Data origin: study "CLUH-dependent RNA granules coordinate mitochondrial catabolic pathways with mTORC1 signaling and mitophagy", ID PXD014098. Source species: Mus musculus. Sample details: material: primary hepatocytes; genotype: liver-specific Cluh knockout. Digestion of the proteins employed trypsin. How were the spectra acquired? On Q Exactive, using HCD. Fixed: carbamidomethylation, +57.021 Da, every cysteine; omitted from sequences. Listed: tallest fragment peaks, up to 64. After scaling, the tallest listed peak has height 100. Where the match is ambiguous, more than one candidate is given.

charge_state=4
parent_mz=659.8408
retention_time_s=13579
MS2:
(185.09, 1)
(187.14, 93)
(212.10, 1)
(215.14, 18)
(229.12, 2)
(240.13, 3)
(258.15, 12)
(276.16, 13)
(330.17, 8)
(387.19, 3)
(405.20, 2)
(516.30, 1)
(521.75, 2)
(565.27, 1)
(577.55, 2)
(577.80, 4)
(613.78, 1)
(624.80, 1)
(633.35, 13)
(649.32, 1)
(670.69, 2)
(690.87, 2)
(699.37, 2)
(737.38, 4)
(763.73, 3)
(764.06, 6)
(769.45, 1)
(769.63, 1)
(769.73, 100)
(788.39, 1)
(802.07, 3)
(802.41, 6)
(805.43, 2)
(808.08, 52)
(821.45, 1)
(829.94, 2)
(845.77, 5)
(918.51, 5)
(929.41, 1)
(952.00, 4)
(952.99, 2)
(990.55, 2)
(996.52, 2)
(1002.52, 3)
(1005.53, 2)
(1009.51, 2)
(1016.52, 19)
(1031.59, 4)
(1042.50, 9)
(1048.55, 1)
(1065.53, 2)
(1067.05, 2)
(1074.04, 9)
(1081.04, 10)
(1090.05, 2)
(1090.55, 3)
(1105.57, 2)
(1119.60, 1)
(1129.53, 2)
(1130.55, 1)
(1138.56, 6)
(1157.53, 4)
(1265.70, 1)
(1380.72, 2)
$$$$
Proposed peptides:
* TLDPNSPRDFIDSFLIRMLEEK, probability 99%
Precursor mass error: +0.9 ppm
Neutral mass: 2635.334 Da
Ion assignments: 185.09 int. SP; 187.14 a2; 212.10 int. PN; 215.14 b2; 229.12 int. LD; 258.15 y2-H2O; 276.16 y2; 330.17 b3; 387.19 y3-H2O; 405.20 y3; 516.30 y8 2+; 577.55 y19 4+; 577.80 y19 4+ iso1; 633.35 y10 2+; 649.32 y5; 690.87 y11 2+; 699.37 y17 3+; 737.38 y18 3+; 769.73 y19 3+; 788.39 y6-NH3; 805.43 y6; 808.08 y20 3+; 845.77 y21 3+; 918.51 y7; 996.52 y16-NH3 2+; 1031.59 y8; 1048.55 y17 2+; 1105.57 y18 2+; 1265.70 y10; 1380.72 y11